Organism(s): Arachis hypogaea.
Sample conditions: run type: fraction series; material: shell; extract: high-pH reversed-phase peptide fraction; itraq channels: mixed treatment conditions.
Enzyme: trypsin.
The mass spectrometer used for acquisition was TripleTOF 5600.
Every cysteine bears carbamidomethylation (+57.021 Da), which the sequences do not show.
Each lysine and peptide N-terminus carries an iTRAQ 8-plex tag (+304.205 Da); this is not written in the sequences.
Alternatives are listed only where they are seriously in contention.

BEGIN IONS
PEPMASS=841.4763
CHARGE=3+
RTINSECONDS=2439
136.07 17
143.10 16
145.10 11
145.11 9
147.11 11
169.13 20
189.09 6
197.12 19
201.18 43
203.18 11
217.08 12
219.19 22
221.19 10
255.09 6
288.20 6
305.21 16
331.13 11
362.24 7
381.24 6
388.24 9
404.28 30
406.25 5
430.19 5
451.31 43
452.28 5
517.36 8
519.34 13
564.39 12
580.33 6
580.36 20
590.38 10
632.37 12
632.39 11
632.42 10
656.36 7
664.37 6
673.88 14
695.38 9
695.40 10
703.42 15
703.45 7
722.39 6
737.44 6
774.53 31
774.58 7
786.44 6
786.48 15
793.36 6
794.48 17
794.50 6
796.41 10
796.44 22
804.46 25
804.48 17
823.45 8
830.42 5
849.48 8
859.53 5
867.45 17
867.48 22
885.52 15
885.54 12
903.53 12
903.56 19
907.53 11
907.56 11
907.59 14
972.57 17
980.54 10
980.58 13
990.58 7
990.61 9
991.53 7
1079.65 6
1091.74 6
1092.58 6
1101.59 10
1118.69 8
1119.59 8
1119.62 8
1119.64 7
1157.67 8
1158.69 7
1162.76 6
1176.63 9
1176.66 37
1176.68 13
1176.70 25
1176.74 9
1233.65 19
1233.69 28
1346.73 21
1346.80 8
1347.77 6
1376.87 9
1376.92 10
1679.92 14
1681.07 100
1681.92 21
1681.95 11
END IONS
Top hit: VLDATVSENLPVLATDEK
Assignment confidence: confident
Not ruled out: nothing close
Elemental formula: C97[13C]14H188N26[15N]2O37 | Matched intensity: 29% | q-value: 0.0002 | Measured neutral mass: 2521.407 Da | Order not fixed by the main ion series: P11-V12
Interpreted peaks:
| m/z | ion |
|---|---|
| 305.21 | whole tag |
| 331.13 | internal SEN |
| 404.28 | b1 |
| 430.19 | internal VSEN |
| 451.31 | y1 |
| 517.36 | b2 |
| 580.33 | y8-NH3^2 |
| 580.36 | y2 |
| 632.39 | b3 |
| 695.40 | y3 |
| 703.42 | b4 |
| 786.48 | b5-H2O |
| 796.44 | y4 |
| 804.48 | b5 |
| 849.48 | y5-H2O |
| 867.48 | y5 |
| 885.54 | b6-H2O |
| 903.53 | b6 |
| 972.57 | b7-H2O |
| 980.54 | y6 |
| 990.58 | b7 |
| 1101.59 | b8-H2O |
| 1119.62 | b8 |
| 1158.69 | y8-H2O |
| 1176.68 | y8 |
| 1233.65 | b9 |
| 1346.73 | b10 |
Likely also present: TLAFGIPIIK [z=2] - b3 590.38, y4 774.53, b5 794.48, b6 907.56